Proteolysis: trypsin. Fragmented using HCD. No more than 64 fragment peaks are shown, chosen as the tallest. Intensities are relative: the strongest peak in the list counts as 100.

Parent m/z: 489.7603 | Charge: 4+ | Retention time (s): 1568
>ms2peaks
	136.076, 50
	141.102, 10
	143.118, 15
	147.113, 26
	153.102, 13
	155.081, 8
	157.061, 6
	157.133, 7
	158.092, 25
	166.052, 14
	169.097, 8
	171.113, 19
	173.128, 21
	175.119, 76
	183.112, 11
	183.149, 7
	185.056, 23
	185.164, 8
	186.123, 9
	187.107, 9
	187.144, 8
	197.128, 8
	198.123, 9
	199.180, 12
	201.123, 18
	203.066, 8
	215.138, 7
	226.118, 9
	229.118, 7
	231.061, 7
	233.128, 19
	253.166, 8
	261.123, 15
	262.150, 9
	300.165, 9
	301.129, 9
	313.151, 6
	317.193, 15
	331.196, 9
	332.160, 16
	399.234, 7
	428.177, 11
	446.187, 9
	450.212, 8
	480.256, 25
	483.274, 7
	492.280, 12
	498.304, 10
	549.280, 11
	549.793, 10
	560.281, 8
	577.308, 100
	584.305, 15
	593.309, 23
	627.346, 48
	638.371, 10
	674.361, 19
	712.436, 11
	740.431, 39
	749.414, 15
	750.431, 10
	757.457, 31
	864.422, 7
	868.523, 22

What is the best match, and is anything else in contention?
LREVELKN(+0.98)DSPPPYAAR, 98%

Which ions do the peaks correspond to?
imm(Y) = 136.076, y1-NH3 = 158.092, y1 = 175.119, DS-H2O internal = 185.056, EV-CO internal = 201.123, DS internal = 203.066, EV internal = 229.118, N(+0.98)D internal = 231.061, PY-CO internal = 233.128, b2-NH3 = 253.166, PY internal = 261.123, y3-NH3 = 300.165, y3 = 317.193, PYA internal = 332.160, b3 = 399.234, KN(+0.98)DS internal = 446.187, y4 = 480.256, b8-H2O^2+ = 483.274, b8^2+ = 492.280, b4 = 498.304, b9^2+ = 549.793, y5-NH3 = 560.281, y5 = 577.308, b10-H2O^2+ = 584.305, b10^2+ = 593.309, b5 = 627.346, y6 = 674.361, a6 = 712.436, b6 = 740.431, b7 = 868.523

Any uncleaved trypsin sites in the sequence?
Missed after R2 and K7; count 2.

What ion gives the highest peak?
The ion y5 gives the peak at m/z 577.308; it corresponds to the last 5 residues (PYAAR), charge 1+.

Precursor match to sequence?
Calculated m/z: 489.7601; error: +0.4 ppm.